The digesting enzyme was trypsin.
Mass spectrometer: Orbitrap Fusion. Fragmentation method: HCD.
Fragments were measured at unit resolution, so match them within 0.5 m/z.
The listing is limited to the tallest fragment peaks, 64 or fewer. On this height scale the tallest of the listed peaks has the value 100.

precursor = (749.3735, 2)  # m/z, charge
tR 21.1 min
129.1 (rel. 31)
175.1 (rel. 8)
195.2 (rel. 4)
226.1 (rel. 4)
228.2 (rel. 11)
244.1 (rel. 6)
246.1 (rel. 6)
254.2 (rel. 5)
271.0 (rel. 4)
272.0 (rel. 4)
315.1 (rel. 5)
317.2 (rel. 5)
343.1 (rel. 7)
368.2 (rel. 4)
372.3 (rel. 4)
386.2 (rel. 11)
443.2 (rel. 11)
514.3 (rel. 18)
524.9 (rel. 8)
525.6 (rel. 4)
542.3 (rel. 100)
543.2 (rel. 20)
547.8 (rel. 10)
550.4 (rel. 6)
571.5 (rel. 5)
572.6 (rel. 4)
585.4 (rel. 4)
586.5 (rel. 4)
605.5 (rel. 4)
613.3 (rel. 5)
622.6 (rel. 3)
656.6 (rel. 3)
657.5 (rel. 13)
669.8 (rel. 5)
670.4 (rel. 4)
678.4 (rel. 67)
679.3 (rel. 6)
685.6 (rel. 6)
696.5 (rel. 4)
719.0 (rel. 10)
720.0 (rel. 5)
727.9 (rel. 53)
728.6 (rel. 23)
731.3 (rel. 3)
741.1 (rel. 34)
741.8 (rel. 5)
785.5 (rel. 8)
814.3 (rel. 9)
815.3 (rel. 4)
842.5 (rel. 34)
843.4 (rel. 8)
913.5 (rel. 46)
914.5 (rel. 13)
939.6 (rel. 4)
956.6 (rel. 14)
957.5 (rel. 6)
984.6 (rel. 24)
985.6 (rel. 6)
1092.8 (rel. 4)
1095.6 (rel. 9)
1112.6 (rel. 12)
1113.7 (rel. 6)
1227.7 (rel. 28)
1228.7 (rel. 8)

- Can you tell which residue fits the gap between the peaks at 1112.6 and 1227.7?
  The gap equals 115.1 and corresponds to aspartate (D), which has a residue mass of 115.0.

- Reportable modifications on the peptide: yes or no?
  Yes. Reportable: carbamylation on the N-terminus.

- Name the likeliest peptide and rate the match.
  [Carbamyl]-VKDQAAGQDPQAAR, probability 85%

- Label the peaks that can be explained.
  175.1 y1, 228.2 y2-H2O, 246.1 y2, 254.2 b2-NH3, 317.2 y3, 368.2 b3-H2O, 386.2 b3, 514.3 b4, 542.3 y5, 543.2 y5 iso1, 547.8 y11-H2O^2, 585.4 b5, 657.5 y6, 678.4 y13^2, 696.5 b7-NH3, 785.5 y7, 842.5 y8, 843.4 y8 iso1, 913.5 y9, 914.5 y9 iso1, 939.6 b9-NH3, 956.6 b9, 957.5 b9 iso1, 984.6 y10, 985.6 y10 iso1, 1095.6 y11-NH3, 1112.6 y11, 1113.7 y11 iso1, 1227.7 y12, 1228.7 y12 iso1